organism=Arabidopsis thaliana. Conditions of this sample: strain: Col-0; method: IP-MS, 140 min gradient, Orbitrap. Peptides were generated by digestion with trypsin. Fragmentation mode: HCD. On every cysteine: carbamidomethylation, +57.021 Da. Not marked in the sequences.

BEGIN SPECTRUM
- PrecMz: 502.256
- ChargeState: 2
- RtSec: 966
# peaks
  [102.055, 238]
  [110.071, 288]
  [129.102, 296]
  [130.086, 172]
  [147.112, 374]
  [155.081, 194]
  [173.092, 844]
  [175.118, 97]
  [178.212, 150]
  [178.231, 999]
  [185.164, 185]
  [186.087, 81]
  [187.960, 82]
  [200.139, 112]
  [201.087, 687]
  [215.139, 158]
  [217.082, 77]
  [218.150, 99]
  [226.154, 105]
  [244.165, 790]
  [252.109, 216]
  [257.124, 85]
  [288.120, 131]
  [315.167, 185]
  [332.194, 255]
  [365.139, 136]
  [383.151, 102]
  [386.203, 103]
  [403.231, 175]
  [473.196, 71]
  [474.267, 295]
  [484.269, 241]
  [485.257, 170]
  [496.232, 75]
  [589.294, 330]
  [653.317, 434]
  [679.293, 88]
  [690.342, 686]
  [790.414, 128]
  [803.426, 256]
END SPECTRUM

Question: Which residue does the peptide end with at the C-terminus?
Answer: K, lysine.

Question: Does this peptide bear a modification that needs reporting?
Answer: No, none.

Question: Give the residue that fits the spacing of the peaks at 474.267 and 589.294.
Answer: Delta = 115.027; match: aspartate (D) (residue mass 115.027).

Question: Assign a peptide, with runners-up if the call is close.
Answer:
#1 AEITDAANAK (confidence 0.99)

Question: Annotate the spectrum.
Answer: 102.055 (imm E), 129.102 (y1-H2O), 130.086 (y1-NH3), 147.112 (y1), 173.092 (a2), 186.087 (internal AN), 200.139 (y2-H2O), 201.087 (b2), 215.139 (internal IT), 217.082 (internal TD), 218.150 (y2), 257.124 (internal AAN), 288.120 (internal TDA), 315.167 (y3-NH3), 332.194 (y3), 386.203 (y4-NH3), 403.231 (y4), 474.267 (y5), 589.294 (y6), 690.342 (y7), 803.426 (y8)

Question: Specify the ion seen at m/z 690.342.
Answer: m/z 690.342 is labelled y7, which refers to the last 7 residues (TDAANAK), charge 1+.

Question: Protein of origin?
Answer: Plastidial pyruvate kinase 4, chloroplastic (PKP4, Q9M3B6), residues 662 to 671; it is shared, with other genes numbering 5.

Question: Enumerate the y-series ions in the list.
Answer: y1, y2, y3, y4, y5, y6, y7 and y8.